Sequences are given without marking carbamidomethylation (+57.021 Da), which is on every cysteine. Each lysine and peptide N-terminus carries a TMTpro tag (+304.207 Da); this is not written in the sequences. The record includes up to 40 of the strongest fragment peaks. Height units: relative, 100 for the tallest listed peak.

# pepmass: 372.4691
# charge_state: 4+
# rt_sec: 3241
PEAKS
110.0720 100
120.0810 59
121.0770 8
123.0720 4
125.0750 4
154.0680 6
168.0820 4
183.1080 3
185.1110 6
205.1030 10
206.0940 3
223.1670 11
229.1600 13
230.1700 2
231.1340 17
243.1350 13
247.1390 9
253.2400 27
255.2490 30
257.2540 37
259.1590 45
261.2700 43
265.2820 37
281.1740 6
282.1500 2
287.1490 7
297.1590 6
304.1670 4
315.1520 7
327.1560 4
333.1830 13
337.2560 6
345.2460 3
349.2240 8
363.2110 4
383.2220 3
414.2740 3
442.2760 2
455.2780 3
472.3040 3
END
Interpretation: HFRPVLEER (75%)
Matched peaks: 304.1670 (y2); 442.2760 (b1); 414.2740 (a1); 110.0720 (imm(H)); 120.0810 (imm(F))

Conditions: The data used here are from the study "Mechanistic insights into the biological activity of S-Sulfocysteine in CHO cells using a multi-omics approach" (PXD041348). The sample material stems from Cricetulus griseus. Sample conditions: run type: fraction series; strain: CHO-K1 GS; material: cells; extract: tryptic peptides, high pH reversed-phase fraction; fraction: fraction 3. The digest was prepared with trypsin. Instrument: timsTOF Pro.